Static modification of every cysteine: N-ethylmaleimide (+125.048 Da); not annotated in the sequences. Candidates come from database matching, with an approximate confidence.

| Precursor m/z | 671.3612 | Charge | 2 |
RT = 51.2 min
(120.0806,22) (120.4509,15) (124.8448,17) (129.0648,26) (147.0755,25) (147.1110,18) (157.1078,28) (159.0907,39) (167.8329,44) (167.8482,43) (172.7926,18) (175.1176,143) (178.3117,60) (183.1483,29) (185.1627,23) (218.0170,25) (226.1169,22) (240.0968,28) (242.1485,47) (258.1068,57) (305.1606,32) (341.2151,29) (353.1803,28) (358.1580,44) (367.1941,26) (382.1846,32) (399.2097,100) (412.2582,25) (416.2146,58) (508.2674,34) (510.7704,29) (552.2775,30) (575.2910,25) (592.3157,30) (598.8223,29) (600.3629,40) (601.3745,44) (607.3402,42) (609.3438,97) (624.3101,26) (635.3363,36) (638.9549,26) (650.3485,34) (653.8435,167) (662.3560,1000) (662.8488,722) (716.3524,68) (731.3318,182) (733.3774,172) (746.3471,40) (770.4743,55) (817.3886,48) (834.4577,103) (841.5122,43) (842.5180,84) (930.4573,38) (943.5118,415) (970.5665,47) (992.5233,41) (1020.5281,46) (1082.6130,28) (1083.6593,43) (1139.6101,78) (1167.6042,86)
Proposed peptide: QNRPIPQWFR
Certainty: very strong
Formula: C62H92N20O14
Mass error: -1.7 ppm
Intensity explained: 67%
Bond coverage: 6 of 9
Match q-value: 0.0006
Residues whose order the peaks leave open: N2-R3, P4-I5, P6-Q7
Labelled peaks: y1 (175.1176), y3 (508.2674), y5 (733.3774), y5++ (367.1941), y7 (943.5118), y9++ (607.3402), b3 (399.2097), b5 (609.3438), b7 (834.4577), b8 (1020.5281), b8++ (510.7704), b9 (1167.6042), y1-H2O (157.1078), y2-NH3 (305.1606), y5-NH3 (716.3524), y9-NH3++ (598.8223), b3-NH3 (382.1846), b5-NH3 (592.3157), b9-H2O++ (575.2910), a9 (1139.6101), p-H2O++ (662.3560), p-NH3++ (662.8488), PQ internal (226.1169), imm. F (120.0806), imm. W (159.0907)

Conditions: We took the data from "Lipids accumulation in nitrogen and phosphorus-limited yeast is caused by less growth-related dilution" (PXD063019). The study covers Yarrowia lipolytica and Rhodotorula toruloides. Recorded for this sample: strain: IFO0880; material: cells; method: label-free data-dependent acquisition, Orbitrap Fusion Lumos. The protease here was trypsin. The technique used to fragment the peptides was HCD.